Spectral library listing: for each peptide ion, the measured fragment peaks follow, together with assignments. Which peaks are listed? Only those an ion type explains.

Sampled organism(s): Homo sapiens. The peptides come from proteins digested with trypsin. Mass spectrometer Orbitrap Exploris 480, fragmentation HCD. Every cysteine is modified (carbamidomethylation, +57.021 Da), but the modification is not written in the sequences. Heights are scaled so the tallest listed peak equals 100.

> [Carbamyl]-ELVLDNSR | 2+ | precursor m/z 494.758
(145.06 25) [a1]
(158.09 2) [y1-17]
(173.06 100) [b1]
(175.12 11) [y1]
(185.16 14) [int. LV-28]
(201.12 2) [int. LD-28]
(213.16 5) [int. LV]
(229.12 2) [int. LD]
(245.12 3) [y2-17]
(258.14 5) [a2]
(262.15 5) [y2]
(286.14 45) [b2]
(359.16 4) [y3-17]
(376.19 25) [y3]
(385.20 5) [b3]
(491.22 30) [y4]
(586.29 2) [y5-18]
(587.28 5) [y5-17]
(604.30 79) [y5]
(703.37 45) [y6]
(816.45 22) [y7]
P(correct): 90%